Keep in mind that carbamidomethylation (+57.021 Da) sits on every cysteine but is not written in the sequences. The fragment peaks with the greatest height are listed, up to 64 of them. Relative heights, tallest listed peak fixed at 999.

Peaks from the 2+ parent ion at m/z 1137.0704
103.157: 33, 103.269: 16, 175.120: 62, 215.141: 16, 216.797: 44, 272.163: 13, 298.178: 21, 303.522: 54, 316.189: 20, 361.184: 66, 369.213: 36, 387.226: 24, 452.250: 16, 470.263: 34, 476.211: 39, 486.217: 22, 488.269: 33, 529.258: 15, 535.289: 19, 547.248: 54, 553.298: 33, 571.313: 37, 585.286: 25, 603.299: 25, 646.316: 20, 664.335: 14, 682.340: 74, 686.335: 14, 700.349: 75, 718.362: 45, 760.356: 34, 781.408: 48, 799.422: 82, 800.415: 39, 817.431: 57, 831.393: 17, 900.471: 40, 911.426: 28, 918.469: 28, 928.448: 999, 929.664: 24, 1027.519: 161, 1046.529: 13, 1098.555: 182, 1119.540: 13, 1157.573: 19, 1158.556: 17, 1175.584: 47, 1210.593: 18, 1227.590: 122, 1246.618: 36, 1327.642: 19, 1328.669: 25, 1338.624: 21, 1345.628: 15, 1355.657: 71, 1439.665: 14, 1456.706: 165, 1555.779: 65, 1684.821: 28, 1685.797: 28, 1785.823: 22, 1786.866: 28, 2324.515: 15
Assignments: 175.120: y1, 361.184: y3, 476.211: y4, 547.248: y5, 646.316: y6, 760.356: y7, 831.393: y8, 928.448: y9, 1027.519: y10, 1098.555: y11, 1227.590: y12, 1355.657: y13, 1456.706: y14, 1555.779: y15, 1684.821: y16, 215.141: b2, 316.189: b3, 387.226: b4, 488.269: b5, 718.362: b7, 817.431: b8, 918.469: b9, 1046.529: b10, 1175.584: b11, 1246.618: b12, 911.426: y9-NH3, 1210.593: y12-NH3, 1338.624: y13-NH3, 1439.665: y14-NH3, 298.178: b3-H2O, 369.213: b4-H2O, 470.263: b5-H2O, 571.313: b6-H2O, 700.349: b7-H2O, 799.422: b8-H2O, 900.471: b9-H2O, 1157.573: b11-H2O, 1158.556: b11-NH3, 1328.669: b13-NH3
Shortlist:
* TLTATTEVTQEAVPANVADADR, very high
Calculated mass: 2272.1183 Da; Explained intensity: 81%; Observed mass: 2272.126 Da

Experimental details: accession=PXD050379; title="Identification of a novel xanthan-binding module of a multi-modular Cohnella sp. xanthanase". The analysed material came from Cohnella sp. Recorded for this sample: strain: 56 VKM B-36720; genome: JAZDQE000000000; material: culture supernatant (secretome); extract: in-gel tryptic digest. Digestion was done with trypsin. Instrument: Q Exactive HF; fragmentation: HCD.